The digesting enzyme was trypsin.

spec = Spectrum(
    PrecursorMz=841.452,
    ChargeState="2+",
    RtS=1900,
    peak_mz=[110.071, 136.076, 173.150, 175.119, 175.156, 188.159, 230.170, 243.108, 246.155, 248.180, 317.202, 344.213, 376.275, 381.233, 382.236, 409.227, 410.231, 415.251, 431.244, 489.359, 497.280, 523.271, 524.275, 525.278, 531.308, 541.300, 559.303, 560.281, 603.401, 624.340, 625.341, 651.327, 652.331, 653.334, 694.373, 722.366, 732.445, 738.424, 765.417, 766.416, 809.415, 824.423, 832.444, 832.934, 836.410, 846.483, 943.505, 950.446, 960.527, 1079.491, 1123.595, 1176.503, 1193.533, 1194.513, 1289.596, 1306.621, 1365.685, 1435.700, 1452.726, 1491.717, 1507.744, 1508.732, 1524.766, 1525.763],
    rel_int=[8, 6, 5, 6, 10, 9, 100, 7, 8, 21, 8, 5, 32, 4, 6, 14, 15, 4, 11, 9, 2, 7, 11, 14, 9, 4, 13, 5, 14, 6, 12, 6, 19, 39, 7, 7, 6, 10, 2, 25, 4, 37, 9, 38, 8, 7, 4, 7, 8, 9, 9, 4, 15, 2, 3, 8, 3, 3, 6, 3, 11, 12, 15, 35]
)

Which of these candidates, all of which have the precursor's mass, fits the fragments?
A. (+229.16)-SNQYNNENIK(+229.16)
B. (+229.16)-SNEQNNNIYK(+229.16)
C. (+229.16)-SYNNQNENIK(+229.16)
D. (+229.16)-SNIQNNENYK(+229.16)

It is A, (+229.16)-SNQYNNENIK(+229.16). The number of matched b and y ions is 17 for A, 6 for B, 12 for C and 5 for D.

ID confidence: very high
Fragment assignments: imm Y 136.076, cleaved tag 230.170, b1 317.202, y1 376.275, b2 431.244, y2 489.359, a3 531.308, b3 559.303, y3 603.401, a4 694.373, b4 722.366, y4 732.445, parent-H2O++ 832.444, parent-NH3++ 832.934, b5 836.410, y5 846.483, y6-NH3 943.505, b6 950.446, y6 960.527, b7 1079.491, y7 1123.595, b8-NH3 1176.503, b8 1193.533, b9-NH3 1289.596, b9 1306.621, y9 1365.685